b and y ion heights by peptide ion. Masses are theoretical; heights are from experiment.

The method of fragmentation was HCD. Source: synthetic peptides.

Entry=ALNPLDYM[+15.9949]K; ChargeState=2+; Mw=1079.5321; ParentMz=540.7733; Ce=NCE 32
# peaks
147.1128/0.08 = y1
185.1284/0.79 = b2
294.1482/0.13 = y2
299.1714/0.23 = b3
391.6913/0.56 = y6++
396.2242/0.01 = b4
448.7128/0.14 = y7++
457.2115/0.23 = y3
572.2385/0.33 = y4
685.3225/0.16 = y5
782.3753/1.00 = y6
896.4182/0.31 = y7

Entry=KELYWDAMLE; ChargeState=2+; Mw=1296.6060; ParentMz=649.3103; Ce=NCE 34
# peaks
148.0604/1.00 = y1
258.1448/0.08 = b2
261.1445/0.94 = y2
360.6894/0.02 = b5++
371.2289/0.14 = b3
392.1850/0.03 = y3
418.2029/0.05 = b6++
453.7214/0.03 = b7++
463.2221/0.04 = y4
534.2922/0.13 = b4
578.2490/0.04 = y5
720.3715/0.12 = b5
835.3985/0.20 = b6
906.4356/0.50 = b7
1037.4761/0.53 = b8
1150.5602/0.06 = b9

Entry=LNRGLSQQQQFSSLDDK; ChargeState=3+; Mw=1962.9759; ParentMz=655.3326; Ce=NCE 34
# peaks
147.1128/0.28 = y1
228.1343/0.06 = b2
262.1397/0.84 = y2
321.1901/0.06 = b6++
377.1667/0.54 = y3
384.2354/0.18 = b3
385.2194/0.19 = b7++
441.2568/0.22 = b4
449.2487/0.24 = b8++
490.2508/0.29 = y4
513.2780/0.14 = b9++
554.3409/0.90 = b5
577.2828/0.58 = y5
641.3729/0.58 = b6
650.8415/0.04 = b11++
664.3148/1.00 = y6
769.4315/0.94 = b7
811.3832/0.95 = y7
897.4901/0.49 = b8
909.4424/0.01 = b16++
925.9532/0.03 = y16++
939.4418/0.28 = y8
1025.5487/0.20 = b9
1067.5004/0.12 = y9
1153.6073/0.07 = b10
1195.5590/0.04 = y10

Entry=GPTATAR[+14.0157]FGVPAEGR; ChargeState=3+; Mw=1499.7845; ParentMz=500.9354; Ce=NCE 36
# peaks
155.0815/0.22 = b2
175.1190/0.09 = y1
181.0951/0.03 = y3++
232.1404/0.34 = y2
256.1292/0.08 = b3
265.1401/0.27 = y5++
327.1663/0.02 = b4
361.1830/0.07 = y3
432.2201/0.19 = y4
501.7776/0.03 = y9++
529.2729/0.56 = y5
537.2961/0.12 = y10++
587.8200/0.47 = y11++
623.3386/0.68 = y12++
628.3413/0.04 = y6
673.8624/1.00 = y13++
685.3628/0.13 = y7
832.4312/0.18 = y8
873.4577/0.05 = b9
972.5261/0.04 = b10

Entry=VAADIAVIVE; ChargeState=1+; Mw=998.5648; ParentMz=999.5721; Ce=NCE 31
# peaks
171.1128/0.09 = b2
242.1499/0.05 = b3
247.1288/0.09 = y2
357.1768/0.38 = b4
470.2609/0.46 = b5
541.2980/1.00 = b6
640.3665/0.52 = b7
753.4505/0.10 = b8

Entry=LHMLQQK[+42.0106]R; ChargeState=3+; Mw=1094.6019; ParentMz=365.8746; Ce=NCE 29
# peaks
175.1190/0.25 = y1
251.1503/0.77 = b2
345.2245/0.33 = y2
382.1907/1.00 = b3
473.2831/0.38 = y3
495.2748/0.12 = b4
601.3416/0.03 = y4
623.3334/0.02 = b5

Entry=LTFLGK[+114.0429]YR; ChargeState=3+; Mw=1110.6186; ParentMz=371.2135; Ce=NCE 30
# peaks
175.1190/0.12 = y1
215.1390/0.12 = b2
290.6637/0.09 = y3++
319.1745/0.02 = y4++
338.1823/0.21 = y2
362.2074/0.02 = b3
375.7165/0.05 = y5++
499.7745/0.02 = y7++
580.3202/0.39 = y3
637.3416/1.00 = y4
750.4257/0.58 = y5
897.4941/0.02 = y6

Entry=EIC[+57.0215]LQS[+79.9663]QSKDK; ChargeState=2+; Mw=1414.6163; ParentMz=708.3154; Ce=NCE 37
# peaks
147.1128/0.90 = y1
262.1397/0.24 = y2
390.2347/0.29 = y3
403.1646/0.22 = b3
644.3073/1.00 = b5

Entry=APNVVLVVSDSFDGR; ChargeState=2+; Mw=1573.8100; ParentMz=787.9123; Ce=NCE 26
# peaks
169.0972/0.05 = b2
175.1190/0.03 = y1
232.1404/0.15 = y2
283.1401/0.17 = b3
347.1674/0.03 = y3
382.2085/0.53 = b4
481.2769/0.49 = b5
581.2678/0.15 = y5
594.3610/0.29 = b6
693.4294/0.32 = b7
696.2947/0.16 = y6
752.3937/0.05 = y14++
783.3268/0.47 = y7
792.4978/0.13 = b8
879.5298/0.02 = b9
882.3952/0.66 = y8
981.4636/0.69 = y9
994.5568/0.02 = b10
1094.5476/1.00 = y10
1193.6161/0.61 = y11
1292.6844/0.09 = y12
1406.7274/0.08 = y13

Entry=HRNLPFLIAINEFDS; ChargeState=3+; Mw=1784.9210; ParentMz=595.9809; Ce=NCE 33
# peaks
106.0499/0.11 = y1
221.0768/0.22 = y2
261.1508/0.02 = b4++
294.1673/0.01 = b2
309.6772/0.04 = b5++
368.1452/0.02 = y3
383.2114/0.14 = b6++
408.2102/0.01 = b3
439.7534/0.50 = b7++
496.2954/0.61 = b8++
521.2943/0.08 = b4
531.8140/1.00 = b9++
588.3560/0.16 = b10++
645.3775/0.18 = b11++
709.8988/0.21 = b12++
765.4155/0.09 = b6
840.9465/0.01 = b14++
878.4995/0.16 = b7
991.5836/0.10 = b8
1062.6207/0.14 = b9
1175.7048/0.04 = b10

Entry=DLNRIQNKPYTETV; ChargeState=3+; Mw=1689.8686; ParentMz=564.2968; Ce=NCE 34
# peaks
118.0863/1.00 = y1
219.1339/0.89 = y2
229.1183/0.23 = b2
250.1348/0.05 = b4++
343.1612/0.03 = b3
427.7276/0.02 = b7++
491.7751/0.06 = b8++
499.2623/0.42 = b4
540.3015/0.09 = b9++
612.3464/0.30 = b5
621.8331/0.08 = b10++
672.3569/0.08 = b11++
709.3403/0.03 = y6
731.8860/0.11 = y12++
736.8782/0.14 = b12++
740.4050/0.36 = b6
787.4021/0.09 = b13++
837.4352/0.08 = y7
854.4479/0.38 = b7
982.5428/0.27 = b8

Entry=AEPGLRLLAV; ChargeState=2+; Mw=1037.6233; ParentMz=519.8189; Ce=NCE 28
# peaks
118.0863/0.04 = y1
189.1234/0.05 = y2
201.0870/0.13 = b2
419.7791/1.00 = y8++
741.4981/0.03 = y7
838.5509/0.20 = y8
850.5145/0.02 = b8